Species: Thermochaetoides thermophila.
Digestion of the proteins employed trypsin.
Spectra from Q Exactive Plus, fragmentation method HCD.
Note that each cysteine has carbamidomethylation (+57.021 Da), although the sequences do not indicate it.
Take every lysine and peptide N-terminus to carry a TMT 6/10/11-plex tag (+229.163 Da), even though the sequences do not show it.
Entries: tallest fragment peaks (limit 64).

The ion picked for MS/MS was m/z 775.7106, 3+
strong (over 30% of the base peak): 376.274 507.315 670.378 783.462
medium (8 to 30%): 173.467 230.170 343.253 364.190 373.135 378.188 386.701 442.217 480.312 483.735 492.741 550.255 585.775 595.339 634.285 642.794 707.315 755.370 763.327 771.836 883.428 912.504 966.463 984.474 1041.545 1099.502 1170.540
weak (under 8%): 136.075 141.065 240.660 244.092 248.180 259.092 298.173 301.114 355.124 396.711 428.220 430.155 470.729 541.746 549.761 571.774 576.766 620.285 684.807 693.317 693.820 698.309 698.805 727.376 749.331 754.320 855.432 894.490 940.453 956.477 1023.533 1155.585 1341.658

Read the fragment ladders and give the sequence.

The precursor has m/z 775.7106 and charge 3+, which gives a neutral mass of 2324.110 Da.

Stepping through the y ions from the C-terminus, beginning from water plus a proton (19.018):
y1 376.274: +357.256 = K(+229.16)
y2 507.315: +131.041 = M
y3 670.378: +163.063 = Y
y4 783.462: +113.084 = L/I
y5 912.504: +129.042 = E
y6 1041.545: +129.041 = E
y7 1155.585: +114.040 = N
y 1341.658: +186.073 = a mass that would fit W, or A + D, or E + G
Last y ion to whole peptide (MH+): 983.46 = an unassigned stretch

b series, reading in from the N-terminus, initial value a proton (1.007):
b1 343.253: +342.246 = L/I with the terminal +229.16
b2 480.312: +137.059 = H
b3 595.339: +115.027 = D
b4 755.370: +160.031 = C(+57.02)
b5 883.428: +128.058 = Q
b6 984.474: +101.046 = T
b7 1099.502: +115.028 = a gap consistent with D
b8 1170.540: +71.038 = A

Putting the steps together: LHDCQT[115.028 Da]ANEELYMK. This is not a full sequence. Any L could be I.

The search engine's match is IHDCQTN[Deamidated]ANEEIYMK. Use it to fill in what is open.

N[Deamidated] weighs 115.027, for the gap of 115.028.
The whole peptide comes to 2324.118 Da, against 2324.110 measured.

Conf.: 99%
Explained peaks: Imm-Y (136.075) | cleaved tag (230.170) | b2++ (240.660) | internal-NE (244.092) | internal-EE (259.092) | b3++ (298.173) | internal-N[Deamidated]AN (301.114) | b1 (343.253) | internal-NEE-H2O (355.124) | internal-NEE (373.135) | y1 (376.274) | b4++ (378.188) | internal-N[Deamidated]ANE (430.155) | b5++ (442.217) | b2 (480.312) | b6-H2O++ (483.735) | b6++ (492.741) | y2 (507.315) | b7-NH3++ (541.746) | b7++ (550.255) | b8-H2O++ (576.766) | b8++ (585.775) | b3 (595.339) | b9-NH3++ (634.285) | b9++ (642.794) | y3 (670.378) | b10-H2O++ (698.309) | b10-NH3++ (698.805) | b10++ (707.315) | a4 (727.376) | b4 (755.370) | b11-NH3++ (763.327) | b11++ (771.836) | y4 (783.462) | a5 (855.432) | b5 (883.428) | y5-H2O (894.490) | y5 (912.504) | a6 (956.477) | b6-H2O (966.463) | b6 (984.474) | y6-H2O (1023.533) | y6 (1041.545) | b7 (1099.502) | y7 (1155.585) | b8 (1170.540) | y9 (1341.658)